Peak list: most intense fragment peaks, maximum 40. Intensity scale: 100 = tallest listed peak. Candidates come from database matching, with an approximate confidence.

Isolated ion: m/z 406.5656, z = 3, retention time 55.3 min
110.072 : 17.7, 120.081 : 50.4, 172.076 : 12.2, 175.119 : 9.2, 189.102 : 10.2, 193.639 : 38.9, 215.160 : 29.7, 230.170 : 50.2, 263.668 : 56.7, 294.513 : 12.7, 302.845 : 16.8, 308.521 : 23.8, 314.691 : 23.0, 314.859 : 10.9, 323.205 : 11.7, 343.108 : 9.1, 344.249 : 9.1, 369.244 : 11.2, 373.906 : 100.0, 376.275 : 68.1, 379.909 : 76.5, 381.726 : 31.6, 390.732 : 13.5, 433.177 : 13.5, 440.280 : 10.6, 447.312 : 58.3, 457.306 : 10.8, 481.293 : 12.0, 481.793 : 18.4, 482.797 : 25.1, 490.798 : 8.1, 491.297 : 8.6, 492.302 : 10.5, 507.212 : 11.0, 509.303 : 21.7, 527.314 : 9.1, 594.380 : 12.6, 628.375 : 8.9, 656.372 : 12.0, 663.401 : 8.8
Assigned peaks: 175.119 y1 +R, 193.639 b1 2+ +(tmt)-R, 457.306 b2 +A, 440.280 b2-NH3, 527.314 b3-NH3, 263.668 b3-H2O 2+, 230.170 cleaved tag
First choice: (tmt)-RASAGEIER - 0.90
Modifications: a TMT 6/10/11-plex tag on the N-terminus; Chemical formula: C47[13C]4H89N16[15N]O17; Monoisotopic mass: 1216.6727 Da; Explained intensity: 19%; Bonds covered: 3 of 8; Taxon: Mus musculus; Precursor neutral mass: 1216.675 Da; Stretches of unproven order: S3-E8

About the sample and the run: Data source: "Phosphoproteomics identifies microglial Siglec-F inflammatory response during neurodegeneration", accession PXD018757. Sample from Mus musculus. The sample: method: TMT labelled, phosphopeptide enrichment, LC-MS/MS. The proteins were cleaved with trypsin. Method used for fragmentation: HCD.